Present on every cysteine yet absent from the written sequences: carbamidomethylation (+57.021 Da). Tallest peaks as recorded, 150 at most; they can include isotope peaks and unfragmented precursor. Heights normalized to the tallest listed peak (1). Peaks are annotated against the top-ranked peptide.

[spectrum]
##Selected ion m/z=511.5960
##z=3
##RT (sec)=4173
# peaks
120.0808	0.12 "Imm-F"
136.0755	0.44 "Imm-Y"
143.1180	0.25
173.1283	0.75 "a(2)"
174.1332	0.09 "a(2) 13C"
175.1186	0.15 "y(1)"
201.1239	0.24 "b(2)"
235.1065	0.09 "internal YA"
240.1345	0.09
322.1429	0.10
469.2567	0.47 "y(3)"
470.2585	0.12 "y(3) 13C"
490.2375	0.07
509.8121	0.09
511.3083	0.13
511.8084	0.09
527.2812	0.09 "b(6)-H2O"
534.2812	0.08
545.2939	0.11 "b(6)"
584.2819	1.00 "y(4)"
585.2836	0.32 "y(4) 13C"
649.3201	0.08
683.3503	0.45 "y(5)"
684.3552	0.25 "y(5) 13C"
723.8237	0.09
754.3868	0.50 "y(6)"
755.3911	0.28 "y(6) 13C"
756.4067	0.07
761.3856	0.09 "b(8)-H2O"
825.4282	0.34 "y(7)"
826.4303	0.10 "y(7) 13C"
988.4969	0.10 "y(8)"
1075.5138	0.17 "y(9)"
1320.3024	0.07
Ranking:
* SLASVSYAAVDFFR 0.99
Elemental formula: C71H105N17O21
Precursor error: -0.6 ppm
Matched intensity: 84%
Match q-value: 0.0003
Protein match: ATP-dependent RNA helicase DDX50 (DDX50, Q9BQ39)
Protein's organism: Homo sapiens
Stretches of unproven order: S1-L2, A3-V5

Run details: Taxonomy: Homo sapiens. Recorded for this sample: material: cell lysate affinity pull-down. Protein cleavage by trypsin. Fragmentation was carried out by HCD, with Q Exactive Plus as the instrument.